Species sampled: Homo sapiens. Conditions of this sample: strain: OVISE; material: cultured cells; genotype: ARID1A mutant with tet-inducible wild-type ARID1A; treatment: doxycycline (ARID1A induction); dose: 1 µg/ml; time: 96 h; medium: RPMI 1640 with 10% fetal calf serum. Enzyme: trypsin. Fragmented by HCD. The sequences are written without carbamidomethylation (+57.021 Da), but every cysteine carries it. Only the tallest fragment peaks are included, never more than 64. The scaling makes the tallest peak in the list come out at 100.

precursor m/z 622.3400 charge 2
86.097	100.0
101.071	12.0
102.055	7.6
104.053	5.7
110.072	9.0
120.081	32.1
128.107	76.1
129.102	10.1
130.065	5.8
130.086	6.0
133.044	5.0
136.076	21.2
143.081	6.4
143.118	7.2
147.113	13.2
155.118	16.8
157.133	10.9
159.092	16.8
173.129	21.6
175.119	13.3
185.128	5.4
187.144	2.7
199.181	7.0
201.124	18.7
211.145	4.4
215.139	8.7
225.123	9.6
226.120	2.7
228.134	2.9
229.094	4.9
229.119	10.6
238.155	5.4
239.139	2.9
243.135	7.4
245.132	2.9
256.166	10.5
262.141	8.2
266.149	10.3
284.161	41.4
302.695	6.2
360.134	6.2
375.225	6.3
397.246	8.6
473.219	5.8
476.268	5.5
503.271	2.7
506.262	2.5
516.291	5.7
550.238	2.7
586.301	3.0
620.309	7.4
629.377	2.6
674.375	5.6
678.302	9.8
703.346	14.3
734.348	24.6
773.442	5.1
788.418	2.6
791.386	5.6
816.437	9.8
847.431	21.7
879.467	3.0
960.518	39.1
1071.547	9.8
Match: (ac)-IQLINNMLDK
Posterior probability: 99%
Alternatives: none close
Chemical formula: C54H94N14O17S | Monoisotopic mass: 1242.6642 Da | Precursor mass error: +1.0 ppm | Bonds covered: 8 of 9 | Protein match: Phosphoglycerate kinase 1 (PGK1, P00558) | Position in protein: 221-230 | Taxon: Homo sapiens | Measured neutral mass: 1242.665 Da
Annotated peaks:
- immonium L/I, 86.097
- a1, 128.107
- b2, 284.161
- y8, 960.518
- y6, 734.348
- y7, 847.431
- internal LD-CO, 201.124
- y1, 147.113
- immonium Q, 101.071
- internal LD, 229.119
- a2, 256.166
- b2-H2O, 266.149
- y1-H2O, 129.102
- y9-NH3, 1071.547
- b3, 397.246
- y2, 262.141
- y5, 620.309
- y3, 375.225
- internal NNM, 360.134
- y1-NH3, 130.086
- internal INNM, 473.219
- immonium M, 104.053
- internal NN, 229.094
- internal IN, 228.134
- internal ML, 245.132
- y4, 506.262